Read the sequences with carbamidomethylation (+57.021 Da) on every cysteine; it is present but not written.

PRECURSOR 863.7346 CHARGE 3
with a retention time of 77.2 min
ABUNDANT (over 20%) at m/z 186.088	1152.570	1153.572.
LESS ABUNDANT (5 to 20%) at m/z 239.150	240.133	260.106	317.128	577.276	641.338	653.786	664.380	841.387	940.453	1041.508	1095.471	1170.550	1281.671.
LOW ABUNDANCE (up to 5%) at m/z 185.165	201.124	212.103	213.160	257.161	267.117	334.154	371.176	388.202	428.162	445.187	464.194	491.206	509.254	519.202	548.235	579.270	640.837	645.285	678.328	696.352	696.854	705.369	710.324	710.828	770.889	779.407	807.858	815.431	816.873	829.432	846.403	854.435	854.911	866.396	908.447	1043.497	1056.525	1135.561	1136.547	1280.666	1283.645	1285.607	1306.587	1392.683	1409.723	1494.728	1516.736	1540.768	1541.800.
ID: MYSHPLHNDPNLETVYTLCER
Confidence: 0.99
Other candidates: none
Chemical formula: C112H169N31O36S2
Theoretical neutral mass: 2588.1788 Da
Error: +1.2 ppm
Intensity explained: 23%
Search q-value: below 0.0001
Matched peaks: {"260.106": "b4++", "267.117": "a2+", "464.194": "y3+", "491.206": "a4+", "519.202": "b4+", "548.235": "b9++", "577.276": "y4+", "653.786": "b11++", "678.328": "y5+", "710.324": "b12++", "710.828": "b12++ 13C", "841.387": "y6+", "866.396": "b7+", "940.453": "y7+", "1041.508": "y8+", "1095.471": "b9+", "1170.550": "y9+", "1283.645": "y10+", "1494.728": "y12+"}
Likely interfering peptide: GQMQKPFEDASFALR [z=2] - b2+ 186.088, b3+ 317.128, b4+ 445.187, y6+ 664.380, y7+ 779.407, y8+ 908.447, y10+ 1152.570, y11+ 1280.666

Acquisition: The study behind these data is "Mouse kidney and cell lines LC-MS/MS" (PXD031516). Biological source: Mus musculus. The peptides result from digestion with trypsin. Fragmentation: HCD.